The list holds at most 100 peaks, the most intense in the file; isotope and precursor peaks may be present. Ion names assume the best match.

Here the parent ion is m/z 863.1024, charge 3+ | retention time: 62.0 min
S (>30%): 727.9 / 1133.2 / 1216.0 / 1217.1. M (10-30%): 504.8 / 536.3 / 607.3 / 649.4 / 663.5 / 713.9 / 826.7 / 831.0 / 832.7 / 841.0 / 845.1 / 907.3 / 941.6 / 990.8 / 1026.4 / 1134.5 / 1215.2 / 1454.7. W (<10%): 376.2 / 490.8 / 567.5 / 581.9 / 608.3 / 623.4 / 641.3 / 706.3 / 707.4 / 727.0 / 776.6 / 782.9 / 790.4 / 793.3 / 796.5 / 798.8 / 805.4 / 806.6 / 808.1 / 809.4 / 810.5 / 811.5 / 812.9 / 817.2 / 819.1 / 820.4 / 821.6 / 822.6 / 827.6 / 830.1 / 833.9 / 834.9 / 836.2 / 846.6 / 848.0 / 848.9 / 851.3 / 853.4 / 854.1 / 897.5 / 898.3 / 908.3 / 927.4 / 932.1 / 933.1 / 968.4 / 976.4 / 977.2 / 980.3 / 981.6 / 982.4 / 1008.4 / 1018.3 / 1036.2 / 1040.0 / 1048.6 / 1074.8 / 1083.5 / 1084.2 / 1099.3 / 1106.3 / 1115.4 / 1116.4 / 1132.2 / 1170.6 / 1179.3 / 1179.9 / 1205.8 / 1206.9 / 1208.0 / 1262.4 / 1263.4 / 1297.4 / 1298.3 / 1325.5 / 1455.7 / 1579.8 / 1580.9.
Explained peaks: 376.2 -> y(1) +K[TMT6plex]; 536.3 -> y(2) +C[Carbamidomethyl]; 607.3 -> y(3) +A; 706.3 -> y(4) +V; 793.3 -> y(5) +S; 907.3 -> y(6) +N; 1133.2 -> y(8) +PE; 1579.8 -> y(12); 790.4 -> y(12)^2+; 1099.3 -> y(15)^2+ +TC[Carbamidomethyl]K[TMT6plex]; 1008.4 -> b(4); 504.8 -> b(4)^2+; 663.5 -> b(7)^2+ +PGY; 1454.7 -> b(8) +E; 727.9 -> b(8)^2+; 841.0 -> b(10)^2+ +PE; 941.6 -> b(12)^2+ +NS; 990.8 -> b(13)^2+ +V; 1026.4 -> b(14)^2+ +A; 608.3 -> y(3) 13C; 707.4 -> y(4) 13C; 908.3 -> y(6) 13C; 1455.7 -> b(8) 13C; 1580.9 -> y(12) 13C
Leading candidate: [TMT6plex]-C[Carbamidomethyl]TC[Carbamidomethyl]K[TMT6plex]PGYEPENSVAC[Carbamidomethyl]K[TMT6plex]
Match confidence: secure, 99%
Other possibilities: none found
Mass error: +0.2 ppm; Share of listed intensity explained: 44%; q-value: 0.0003; Neutral mass: 2586.285 Da

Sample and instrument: The sample under study is from Homo sapiens. Proteolytic enzyme: trypsin. These are CID spectra acquired on Orbitrap Fusion. Fragment m/z values are accurate only to about 0.5.